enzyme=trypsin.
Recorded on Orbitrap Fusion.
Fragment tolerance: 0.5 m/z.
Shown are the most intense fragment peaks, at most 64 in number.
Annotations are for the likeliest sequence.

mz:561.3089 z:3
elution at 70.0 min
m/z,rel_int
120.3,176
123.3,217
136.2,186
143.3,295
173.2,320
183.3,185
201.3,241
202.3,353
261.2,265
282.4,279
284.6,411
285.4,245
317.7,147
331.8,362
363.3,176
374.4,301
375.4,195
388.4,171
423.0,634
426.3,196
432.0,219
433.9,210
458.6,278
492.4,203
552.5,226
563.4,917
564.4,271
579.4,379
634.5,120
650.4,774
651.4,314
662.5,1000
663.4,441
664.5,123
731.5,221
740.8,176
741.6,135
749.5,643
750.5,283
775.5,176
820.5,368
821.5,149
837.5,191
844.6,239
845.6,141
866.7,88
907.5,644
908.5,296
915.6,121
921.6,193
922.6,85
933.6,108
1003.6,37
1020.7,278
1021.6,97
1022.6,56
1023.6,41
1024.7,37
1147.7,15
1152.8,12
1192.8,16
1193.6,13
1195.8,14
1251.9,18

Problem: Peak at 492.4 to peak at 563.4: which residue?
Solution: The difference is 71.0, which corresponds to alanine (A), residue mass 71.0.

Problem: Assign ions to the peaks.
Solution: [(662.5, "b6"), (563.4, "b5"), (650.4, "y6"), (907.5, "y9"), (749.5, "y7"), (423.0, "b8-H2O++"), (663.4, "b6 iso1"), (579.4, "y5"), (820.5, "y8"), (331.8, "b6++"), (651.4, "y6 iso1"), (908.5, "y9 iso1"), (750.5, "y7 iso1"), (282.4, "b5++"), (458.6, "b9-H2O++"), (1020.7, "y10"), (564.4, "b5 iso1"), (844.6, "b8-H2O"), (552.5, "b11++"), (731.5, "y7-H2O"), (432.0, "b8++"), (492.4, "b4"), (363.3, "y3"), (775.5, "b7"), (388.4, "b7++"), (821.5, "y8 iso1"), (845.6, "b8-H2O iso1"), (915.6, "b9-H2O"), (634.5, "a6"), (933.6, "b9"), (1021.6, "y10 iso1"), (1003.6, "y10-NH3")]

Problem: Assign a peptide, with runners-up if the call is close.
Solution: HILQAVISAVATDTDK
Probability: 99%
Not ruled out: none

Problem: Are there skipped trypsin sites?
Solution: No.

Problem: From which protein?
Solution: Protein REDUCED CHLOROPLAST COVERAGE 1 (REC1, F4HS99), residues 748 to 763 (not unique: other genes encoding it, 4).

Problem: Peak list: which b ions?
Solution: b4, b5, b6, b7, b8, b9 and b11.